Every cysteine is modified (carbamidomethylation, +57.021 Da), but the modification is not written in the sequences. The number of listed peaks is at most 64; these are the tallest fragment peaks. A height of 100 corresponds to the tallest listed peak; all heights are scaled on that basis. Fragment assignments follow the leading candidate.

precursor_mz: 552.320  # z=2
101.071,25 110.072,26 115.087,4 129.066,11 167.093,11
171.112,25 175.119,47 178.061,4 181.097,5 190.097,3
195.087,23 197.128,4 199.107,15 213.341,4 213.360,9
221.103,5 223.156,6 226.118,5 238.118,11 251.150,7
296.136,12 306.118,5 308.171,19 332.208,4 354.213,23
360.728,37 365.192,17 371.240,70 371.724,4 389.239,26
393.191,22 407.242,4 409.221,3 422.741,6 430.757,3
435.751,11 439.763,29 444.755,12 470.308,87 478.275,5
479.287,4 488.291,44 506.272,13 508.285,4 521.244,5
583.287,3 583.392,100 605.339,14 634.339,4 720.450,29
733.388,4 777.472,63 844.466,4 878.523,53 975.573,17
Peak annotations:
ion	m/z
y_1+ +R	175.12
y_5+	583.39
y_6+ +H	720.45
y_6++	360.73
y_7+ +G	777.47
y_7++	389.24
y_8+ +T	878.52
y_8++	439.76
y_9+ +P	975.57
y_9++	488.29
b_2+ +GA	129.07
b_3+ +P	226.12
b_6+ +TGH	521.24
y_8-H2O++	430.76
y_9-H2O++	479.29
a_2+	101.07
internal-GH-CO	167.09
internal-PT-CO	171.11
internal-PT-H2O	181.10
internal-GH	195.09
internal-VP	197.13
internal-PT	199.11
internal-TGH	296.14
internal-PTGH	393.19
imm H	110.07
Rank 1: GAPTGHVVPIR (99%)
Chemical formula: C49H82N16O13
Monoisotopic mass: 1102.6247 Da
Matched intensity: 64%
Bond coverage: 6 of 10
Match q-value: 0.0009
Precursor neutral mass: 1102.625 Da
Order not fixed by the main ion series: G1-A2, V7-I10

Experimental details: Sample from Hyphomicrobium sp. MC8b. Conditions of this sample: strain: MC8b; material: cells; medium: mineral minimal medium; time: exponential phase; genome: PRJEB40967. The proteins underwent trypsin digestion. The mass spectrometer was Q Exactive HF.